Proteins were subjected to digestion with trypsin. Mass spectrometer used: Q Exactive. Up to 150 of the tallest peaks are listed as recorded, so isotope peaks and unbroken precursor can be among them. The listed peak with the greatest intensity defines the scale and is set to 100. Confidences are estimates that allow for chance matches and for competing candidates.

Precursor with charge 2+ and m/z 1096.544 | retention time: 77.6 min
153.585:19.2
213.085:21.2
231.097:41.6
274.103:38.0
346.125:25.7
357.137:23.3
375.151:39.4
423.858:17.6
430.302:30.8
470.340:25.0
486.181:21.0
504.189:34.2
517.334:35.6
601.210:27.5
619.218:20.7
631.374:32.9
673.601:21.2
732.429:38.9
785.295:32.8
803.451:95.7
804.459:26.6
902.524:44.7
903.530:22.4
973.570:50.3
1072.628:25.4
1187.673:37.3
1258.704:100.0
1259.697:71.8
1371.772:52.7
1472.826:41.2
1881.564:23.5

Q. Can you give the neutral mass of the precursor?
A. 2191.073 Da [(m/z − 1.00728) × 2].

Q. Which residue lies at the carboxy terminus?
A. Lysine, written K.

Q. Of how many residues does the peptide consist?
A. A total of 22 residues.

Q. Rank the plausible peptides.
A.
#1 SGETEDTTIADVAVATNSGLIK, near certain

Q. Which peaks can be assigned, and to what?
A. 1258.704 -> y13, 803.451 -> y8, 1259.697 -> y13 M+1, 1371.772 -> y14, 973.570 -> y10, 902.524 -> y9, 231.097 -> ET internal, 1472.826 -> y15, 375.151 -> b4, 732.429 -> y7, 274.103 -> b3, 1187.673 -> y12, 517.334 -> y5, 504.189 -> b5, 631.374 -> y6, 430.302 -> y4, 601.210 -> b6-H2O, 804.459 -> y8 M+1, 346.125 -> TED internal, 1072.628 -> y11, 357.137 -> b4-H2O, 903.530 -> y9 M+1, 213.085 -> ET-H2O internal, 486.181 -> b5-H2O, 619.218 -> b6

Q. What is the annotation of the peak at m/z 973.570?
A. m/z: 973.570 | Ion: y10 | Description: the last 10 residues (AVATNSGLIK), charge 1+

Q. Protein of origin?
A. Enolase (eno, A0A0K2GFS9), residues 368 to 389.

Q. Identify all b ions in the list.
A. b3, b4, b5 and b6.